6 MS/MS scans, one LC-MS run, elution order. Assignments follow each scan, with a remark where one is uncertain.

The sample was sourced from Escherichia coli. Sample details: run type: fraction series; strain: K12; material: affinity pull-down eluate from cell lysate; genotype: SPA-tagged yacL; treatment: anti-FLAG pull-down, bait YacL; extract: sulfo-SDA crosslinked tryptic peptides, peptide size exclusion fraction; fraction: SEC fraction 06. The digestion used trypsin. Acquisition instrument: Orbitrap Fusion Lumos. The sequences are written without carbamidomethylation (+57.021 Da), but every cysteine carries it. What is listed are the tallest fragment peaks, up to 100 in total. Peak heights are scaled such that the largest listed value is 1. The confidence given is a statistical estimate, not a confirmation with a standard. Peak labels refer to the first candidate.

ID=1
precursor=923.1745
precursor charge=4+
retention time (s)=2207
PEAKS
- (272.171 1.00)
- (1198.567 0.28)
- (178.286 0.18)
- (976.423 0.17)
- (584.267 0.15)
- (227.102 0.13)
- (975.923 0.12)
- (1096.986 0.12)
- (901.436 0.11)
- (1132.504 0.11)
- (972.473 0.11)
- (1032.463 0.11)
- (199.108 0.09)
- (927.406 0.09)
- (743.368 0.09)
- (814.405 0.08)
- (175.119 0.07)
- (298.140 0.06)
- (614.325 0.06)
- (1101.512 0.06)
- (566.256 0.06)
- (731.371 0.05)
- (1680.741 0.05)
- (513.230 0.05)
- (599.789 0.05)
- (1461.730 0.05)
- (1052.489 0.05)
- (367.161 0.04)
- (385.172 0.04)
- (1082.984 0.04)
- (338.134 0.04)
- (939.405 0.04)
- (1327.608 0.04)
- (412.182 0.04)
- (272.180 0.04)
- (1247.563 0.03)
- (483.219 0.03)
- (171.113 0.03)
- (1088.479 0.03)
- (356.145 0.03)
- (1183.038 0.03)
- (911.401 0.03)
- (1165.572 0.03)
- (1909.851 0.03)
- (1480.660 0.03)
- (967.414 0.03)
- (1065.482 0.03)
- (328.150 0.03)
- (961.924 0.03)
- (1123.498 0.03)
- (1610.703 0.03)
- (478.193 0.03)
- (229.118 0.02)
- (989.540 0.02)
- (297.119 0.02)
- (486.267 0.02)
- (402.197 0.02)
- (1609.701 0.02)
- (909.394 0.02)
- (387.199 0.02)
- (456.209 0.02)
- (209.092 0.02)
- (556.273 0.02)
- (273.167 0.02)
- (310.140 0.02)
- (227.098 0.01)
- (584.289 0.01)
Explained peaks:
* 171.113 = a2
* 175.119 = y1
* 199.108 = b2
* 209.092 = int(PE-H2O)
* 227.102 = int(PE)
* 229.118 = int(VE)
* 272.171 = y2
* 298.140 = int(APE)
* 310.140 = b3-H2O
* 328.150 = b3
* 338.134 = int(PEE-H2O)
* 356.145 = int(PEE)
* 367.161 = b4-H2O
* 385.172 = b4
* 387.199 = y3
* 412.182 = int(PEGQ)
* 456.209 = int(PEASA)
* 483.219 = int(PEGQA)
* 486.267 = y4
* 513.230 = b5
* 556.273 = a6
* 566.256 = b6-H2O
* 584.267 = b6
* 599.789 = y11++
* 614.325 = y5
* 743.368 = y6
* 814.405 = y7
* 901.436 = y8
* 911.401 = b16++
* 939.405 = b9
* 967.414 = b17-NH3++
* 972.473 = y9
* 975.923 = b17++
* 976.423 = b17++ isotope
* 1032.463 = b18++
* 1052.489 = b10
* 1088.479 = b19-NH3++
* 1096.986 = b19++
* 1101.512 = y10
* 1123.498 = b20-H2O++
* 1132.504 = b20++
* 1165.572 = b11
* 1198.567 = y11
* 1327.608 = y12
Candidates:
1) TPEGQAPEEIIM[Oxidation]DQHEEIEAVEPEASAEQVDPR, almost certain
Precursor error: +0.1 ppm
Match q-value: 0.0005
Stretches of unproven order: T1-P2, P7-E9, M12-E16

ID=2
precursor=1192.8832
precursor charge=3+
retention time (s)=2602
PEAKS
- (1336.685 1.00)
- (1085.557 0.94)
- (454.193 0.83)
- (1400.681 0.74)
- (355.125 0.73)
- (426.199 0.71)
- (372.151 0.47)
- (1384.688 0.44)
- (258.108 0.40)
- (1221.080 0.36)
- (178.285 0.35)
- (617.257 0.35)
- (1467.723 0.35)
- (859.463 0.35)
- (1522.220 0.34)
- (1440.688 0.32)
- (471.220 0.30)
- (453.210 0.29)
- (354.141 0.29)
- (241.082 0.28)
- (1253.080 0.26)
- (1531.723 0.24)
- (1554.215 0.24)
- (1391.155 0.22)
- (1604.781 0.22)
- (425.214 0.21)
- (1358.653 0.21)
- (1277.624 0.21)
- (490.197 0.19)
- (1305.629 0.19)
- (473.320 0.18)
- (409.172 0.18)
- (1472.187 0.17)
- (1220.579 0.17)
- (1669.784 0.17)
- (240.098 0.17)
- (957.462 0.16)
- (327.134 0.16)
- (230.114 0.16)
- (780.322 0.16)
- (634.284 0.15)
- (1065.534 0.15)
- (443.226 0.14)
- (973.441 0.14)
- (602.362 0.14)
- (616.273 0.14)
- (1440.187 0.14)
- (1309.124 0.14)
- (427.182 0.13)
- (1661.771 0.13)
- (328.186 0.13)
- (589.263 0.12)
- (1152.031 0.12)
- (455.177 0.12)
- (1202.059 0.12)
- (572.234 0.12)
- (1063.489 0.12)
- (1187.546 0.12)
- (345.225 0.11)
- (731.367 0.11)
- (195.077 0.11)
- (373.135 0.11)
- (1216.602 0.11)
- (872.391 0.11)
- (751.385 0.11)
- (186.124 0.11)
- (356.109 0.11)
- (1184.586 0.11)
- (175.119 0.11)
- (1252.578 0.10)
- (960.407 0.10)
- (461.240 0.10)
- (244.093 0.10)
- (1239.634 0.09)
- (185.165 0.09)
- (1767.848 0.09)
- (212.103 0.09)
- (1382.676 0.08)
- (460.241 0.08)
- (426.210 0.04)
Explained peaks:
* 230.114 = a2
* 240.098 = b2-H2O
* 241.082 = b2-NH3
* 244.093 = int(EN)
* 258.108 = b2
* 327.134 = int(YY)
* 354.141 = b3-H2O
* 355.125 = b3-NH3
* 372.151 = b3
* 443.226 = a4
* 453.210 = b4-H2O
* 454.193 = b4-NH3
* 471.220 = b4
* 473.320 = y4
* 490.197 = int(YYY)
* 589.263 = int(VYYY)
* 602.362 = y5
* 616.273 = b5-H2O
* 617.257 = b5-NH3
* 634.284 = b5
* 780.322 = b6-NH3
* 859.463 = y8
* 960.407 = b7
* 973.441 = y17++
* 1085.557 = y10
* 1202.059 = y21++
* 1216.602 = y11
* 1220.579 = y22-CH4SO++
* 1221.080 = y22-CH4SO++ isotope
* 1252.578 = y22++
* 1253.080 = y22++ isotope
* 1309.124 = y23++
* 1384.688 = y13
* 1440.187 = y25-CH4SO++
* 1440.688 = y25-CH4SO++ isotope
* 1467.723 = y14-CH4SO
* 1472.187 = y25++
* 1531.723 = y14
* 1604.781 = y15-CH4SO
* 1767.848 = y16-CH4SO
Candidates:
1) QENVYYYITTLNENYHM[Oxidation]PAMPEGAEEGIRK, more likely than not
2) QENVYYYITTLNENYHMPAM[Oxidation]PEGAEEGIRK, less likely

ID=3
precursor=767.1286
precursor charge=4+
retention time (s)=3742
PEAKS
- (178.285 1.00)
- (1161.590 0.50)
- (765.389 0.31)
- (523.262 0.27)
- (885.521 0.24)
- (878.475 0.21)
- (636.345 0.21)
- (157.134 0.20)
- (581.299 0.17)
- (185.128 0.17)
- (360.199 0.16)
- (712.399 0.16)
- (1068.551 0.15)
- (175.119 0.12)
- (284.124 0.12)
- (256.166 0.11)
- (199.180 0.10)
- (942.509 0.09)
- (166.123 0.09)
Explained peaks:
* 157.134 = a2
* 175.119 = y1
* 185.128 = b2
* 256.166 = b3
* 284.124 = int(PGE)
* 360.199 = y3
* 523.262 = y4
* 581.299 = y10++
* 636.345 = y5
* 712.399 = b9
* 765.389 = y6
* 878.475 = y7
* 942.509 = b11
* 1068.551 = b13-H2O
* 1161.590 = y10
Candidates:
1) AIAAGASAVMVGSMLAGTEESPGEIELYQGR, highly likely
Precursor error: +0.2 ppm
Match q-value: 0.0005
Stretches of unproven order: A1-I2, A4-V9, M10-V11, G12-S21, P22-E24, Q29-G30

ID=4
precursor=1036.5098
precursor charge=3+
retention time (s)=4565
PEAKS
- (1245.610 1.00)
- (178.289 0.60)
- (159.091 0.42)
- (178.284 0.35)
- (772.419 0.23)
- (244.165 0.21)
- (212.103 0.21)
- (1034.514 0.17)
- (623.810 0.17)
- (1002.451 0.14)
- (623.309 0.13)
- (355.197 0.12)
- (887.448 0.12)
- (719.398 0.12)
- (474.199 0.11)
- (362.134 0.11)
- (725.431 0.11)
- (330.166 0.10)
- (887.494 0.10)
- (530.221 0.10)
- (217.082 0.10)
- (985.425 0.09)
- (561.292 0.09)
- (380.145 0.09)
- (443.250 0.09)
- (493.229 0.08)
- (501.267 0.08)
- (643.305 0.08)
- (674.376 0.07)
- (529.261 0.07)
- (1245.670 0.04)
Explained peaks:
* 159.091 = immonium W
* 212.103 = int(PN)
* 217.082 = int(SE)
* 244.165 = y2
* 330.166 = int(SEL)
* 355.197 = y3-H2O
* 362.134 = b3-H2O
* 380.145 = b3
* 443.250 = int(SELL)
* 474.199 = int(TADW)
* 493.229 = b4
* 501.267 = y4
* 623.309 = y11++
* 623.810 = y11++ isotope
* 719.398 = b6
* 772.419 = y7
* 887.448 = y8
* 1034.514 = y9
* 1245.610 = y11
Candidates:
1) YSELLLSELGQGTADWVPNFDGTLQEPK, highly likely
Precursor error: -1.9 ppm
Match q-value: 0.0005
Stretches of unproven order: Y1-E3, S7-V17, P18-N19, G22-L24, Q25-E26, P27-K28

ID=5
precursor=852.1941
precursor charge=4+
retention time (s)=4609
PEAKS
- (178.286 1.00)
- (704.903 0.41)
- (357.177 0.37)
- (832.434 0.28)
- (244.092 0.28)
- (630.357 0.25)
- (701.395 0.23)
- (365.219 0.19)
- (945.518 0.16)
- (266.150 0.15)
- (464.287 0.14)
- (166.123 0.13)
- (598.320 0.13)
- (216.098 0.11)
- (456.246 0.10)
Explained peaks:
* 216.098 = a2
* 244.092 = b2
* 266.150 = int(PPA)
* 357.177 = b3
* 365.219 = int(PPAV)
* 456.246 = b4
* 464.287 = int(PPAVV)
* 598.320 = b6
* 630.357 = y7
* 701.395 = y8
* 704.903 = y15++
* 832.434 = y9
* 945.518 = y10
Candidates:
1) NELVAAMGEENQTLNLAAQPPAVVLMAGLQGAGK, highly likely
Precursor error: +1.2 ppm
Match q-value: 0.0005
Stretches of unproven order: N1-E2, M7-Q19, P20-V24, G28-K34

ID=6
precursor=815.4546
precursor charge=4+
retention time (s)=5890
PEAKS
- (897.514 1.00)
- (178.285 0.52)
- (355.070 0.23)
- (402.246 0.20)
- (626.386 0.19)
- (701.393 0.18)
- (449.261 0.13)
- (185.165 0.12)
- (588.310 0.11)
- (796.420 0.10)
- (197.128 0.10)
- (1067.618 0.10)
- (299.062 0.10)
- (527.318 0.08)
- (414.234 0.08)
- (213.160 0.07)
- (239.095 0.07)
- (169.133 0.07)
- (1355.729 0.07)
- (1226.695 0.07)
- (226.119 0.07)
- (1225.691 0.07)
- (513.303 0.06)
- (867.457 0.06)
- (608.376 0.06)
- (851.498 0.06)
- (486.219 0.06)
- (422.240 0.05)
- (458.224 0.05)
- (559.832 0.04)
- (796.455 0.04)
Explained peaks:
* 169.133 = int(VP-CO)
* 185.165 = a2
* 197.128 = int(VP)
* 213.160 = b2
* 226.119 = int(PQ)
* 402.246 = y4
* 414.234 = int(QITA)
* 449.261 = y9++
* 527.318 = b6
* 588.310 = y6
* 608.376 = b7-H2O
* 626.386 = b7
* 701.393 = y7
* 851.498 = b9
* 897.514 = y9
* 1067.618 = y11
* 1225.691 = y13
* 1226.695 = y13 isotope
Candidates:
1) IVTGVGVPQITAVADAVEALEGTGIPVIADGGIR, highly likely
Precursor error: +0.7 ppm
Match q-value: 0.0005
Stretches of unproven order: I1-V2, T3-G6, P8-Q9, I10-E21, G22-T23, G24-I25, P26-V27, A29-D30, G31-R34